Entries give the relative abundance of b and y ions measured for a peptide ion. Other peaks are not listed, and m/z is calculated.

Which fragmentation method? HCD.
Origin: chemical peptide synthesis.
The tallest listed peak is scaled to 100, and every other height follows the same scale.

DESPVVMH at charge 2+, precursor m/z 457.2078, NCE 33
156.077 | 100 = y1
245.077 | 48 = b2
287.117 | 41 = y2
291.657 | 29 = y5^2+
332.109 | 5 = b3
335.173 | 3 = y6^2+
386.186 | 26 = y3
485.254 | 16 = y4
582.307 | 25 = y5
669.339 | 15 = y6

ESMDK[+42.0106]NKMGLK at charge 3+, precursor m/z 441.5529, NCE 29
147.113 | 24 = y1
217.082 | 2 = b2
260.197 | 3 = y2
317.218 | 15 = y3
345.702 | 7 = y6^2+
430.755 | 39 = y7^2+
448.259 | 18 = y4
488.268 | 100 = y8^2+
553.788 | 39 = y9^2+
576.354 | 6 = y5
597.305 | 10 = y10^2+
690.397 | 18 = y6
860.502 | 4 = y7
975.529 | 8 = y8

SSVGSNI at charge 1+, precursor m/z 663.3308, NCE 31
175.071 | 35 = b2
246.145 | 100 = y2
274.140 | 20 = b3
331.161 | 51 = b4
333.177 | 29 = y3
390.198 | 45 = y4
418.193 | 24 = b5
489.267 | 43 = y5
532.236 | 17 = b6

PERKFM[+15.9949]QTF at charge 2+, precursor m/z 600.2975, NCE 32
166.086 | 82 = y1
227.103 | 29 = b2
267.134 | 68 = y2
383.204 | 22 = b3
403.205 | 21 = b6^2+
467.234 | 62 = b7^2+
511.299 | 53 = b4
517.758 | 100 = b8^2+
551.771 | 29 = y8^2+
658.367 | 51 = b5
805.403 | 52 = b6
933.461 | 22 = b7

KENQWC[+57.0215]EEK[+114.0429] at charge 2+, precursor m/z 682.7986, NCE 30
258.145 | 20 = b2
261.156 | 100 = y1
372.188 | 52 = b3
390.198 | 26 = y2
500.246 | 14 = b4
519.241 | 12 = y3
679.272 | 35 = y4
686.326 | 29 = b5
846.356 | 28 = b6
865.351 | 20 = y5
975.399 | 43 = b7
993.409 | 9 = y6
1104.442 | 69 = b8
1107.452 | 10 = y7
1236.495 | 5 = y8

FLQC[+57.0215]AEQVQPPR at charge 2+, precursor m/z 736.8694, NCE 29
175.119 | 6 = y1
261.160 | 13 = b2
272.172 | 6 = y2
369.224 | 100 = y3
389.218 | 13 = b3
497.283 | 26 = y4
542.764 | 1 = y9^2+
549.249 | 4 = b4
596.352 | 17 = y5
606.793 | 6 = y10^2+
620.286 | 3 = b5
663.335 | 1 = y11^2+
724.410 | 19 = y6
749.329 | 3 = b6
853.453 | 28 = y7
877.387 | 5 = b7
924.490 | 30 = y8
976.456 | 7 = b8
1084.520 | 50 = y9
1104.514 | 4 = b9
1212.579 | 16 = y10

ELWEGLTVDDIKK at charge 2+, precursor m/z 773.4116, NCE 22
147.113 | 11 = y1
243.134 | 14 = b2
275.208 | 12 = y2
388.292 | 11 = y3
429.213 | 17 = b3
503.319 | 13 = y4
558.256 | 19 = b4
559.309 | 2 = y10^2+
615.277 | 7 = b5
618.346 | 14 = y5
652.348 | 100 = y11^2+
700.359 | 5 = b12^2+
708.890 | 13 = y12^2+
717.414 | 17 = y6
728.361 | 14 = b6
818.462 | 47 = y7
829.409 | 6 = b7
928.477 | 3 = b8
931.546 | 11 = y8
988.567 | 62 = y9
1043.504 | 5 = b9
1117.610 | 33 = y10
1158.531 | 4 = b10
1271.615 | 4 = b11
1303.689 | 15 = y11
1399.710 | 4 = b12

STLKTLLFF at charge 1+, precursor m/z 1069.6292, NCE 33
302.171 | 13 = b3
313.155 | 14 = y2
430.266 | 24 = b4
531.314 | 100 = b5
644.398 | 81 = b6
757.482 | 71 = b7
768.465 | 17 = y6
904.550 | 30 = b8

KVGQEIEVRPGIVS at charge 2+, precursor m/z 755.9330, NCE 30
205.118 | 3 = y2
228.171 | 18 = b2
285.192 | 3 = b3
413.251 | 4 = b4
472.277 | 14 = y5
520.298 | 2 = b9^2+
542.293 | 9 = b5
628.378 | 19 = y6
653.878 | 19 = b12^2+
655.377 | 7 = b6
703.412 | 35 = b13^2+
727.446 | 35 = y7
784.420 | 13 = b7
856.489 | 42 = y8
883.488 | 5 = b8
969.573 | 45 = y9
1039.589 | 9 = b9
1098.615 | 38 = y10
1226.674 | 11 = y11
1283.695 | 100 = y12
1382.764 | 28 = y13

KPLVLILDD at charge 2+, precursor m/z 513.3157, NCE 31
134.045 | 33 = y1
226.155 | 4 = b2
249.072 | 77 = y2
332.741 | 1 = b6^2+
339.239 | 10 = b3
362.156 | 15 = y3
438.307 | 22 = b4
475.240 | 2 = y4
551.392 | 48 = b5
588.324 | 2 = y5
664.476 | 100 = b6
777.560 | 48 = b7
892.587 | 15 = b8

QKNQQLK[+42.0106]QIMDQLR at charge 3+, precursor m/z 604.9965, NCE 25
175.119 | 6 = y1
288.203 | 5 = y2
314.164 | 2 = b5^2+
331.668 | 4 = y5^2+
371.204 | 3 = b3
388.210 | 6 = y6^2+
416.262 | 10 = y3
452.239 | 4 = y7^2+
455.759 | 21 = b7^2+
499.262 | 4 = b4
519.788 | 27 = b8^2+
531.289 | 34 = y4
537.292 | 23 = y8^2+
576.330 | 14 = b9^2+
593.834 | 7 = y9^2+
627.321 | 6 = b5
641.850 | 1 = b10^2+
657.864 | 1 = y10^2+
662.329 | 100 = y5
740.405 | 21 = b6
775.413 | 67 = y6
842.962 | 5 = y13^2+
903.472 | 66 = y7
910.510 | 8 = b7
1038.569 | 5 = b8
1073.577 | 15 = y8
1186.661 | 1 = y9

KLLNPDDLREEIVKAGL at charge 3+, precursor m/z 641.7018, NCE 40
132.102 | 75 = y1
189.123 | 83 = y2
242.186 | 42 = b2
260.160 | 25 = y3
355.270 | 50 = b3
388.255 | 100 = y4
469.313 | 17 = b4
487.324 | 17 = y5
564.343 | 42 = y10^2+
621.856 | 8 = y11^2+
662.349 | 50 = b11^2+
718.891 | 25 = b12^2+
727.896 | 33 = y13^2+
768.425 | 8 = b13^2+
796.420 | 25 = b7
1127.678 | 8 = y10
1454.785 | 8 = y13

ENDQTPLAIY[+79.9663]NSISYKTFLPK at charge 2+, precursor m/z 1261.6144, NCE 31
147.113 | 5 = y1
244.093 | 11 = b2
244.166 | 81 = y2
357.250 | 18 = y3
359.120 | 8 = b3
487.178 | 8 = b4
504.318 | 9 = y4
588.226 | 32 = b5
605.366 | 16 = y5
733.461 | 18 = y6
798.363 | 8 = b7
827.418 | 6 = y13^2+
862.937 | 22 = y14^2+
869.400 | 12 = b8
896.524 | 11 = y7
968.005 | 100 = y16^2+
982.484 | 6 = b9
983.556 | 38 = y8
1018.529 | 20 = y17^2+
1096.640 | 9 = y9
1183.672 | 14 = y10
1540.745 | 27 = y12
1653.829 | 12 = y13
1724.866 | 9 = y14
1935.003 | 4 = y16

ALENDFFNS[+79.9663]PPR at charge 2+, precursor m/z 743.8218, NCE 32
175.119 | 12 = y1
185.128 | 43 = b2
272.172 | 10 = y2
314.171 | 8 = b3
369.224 | 100 = y3
536.223 | 10 = y4
543.241 | 7 = b5
690.309 | 4 = b6
797.334 | 38 = y6
944.403 | 26 = y7
1059.430 | 17 = y8
1173.472 | 16 = y9
1302.515 | 6 = y10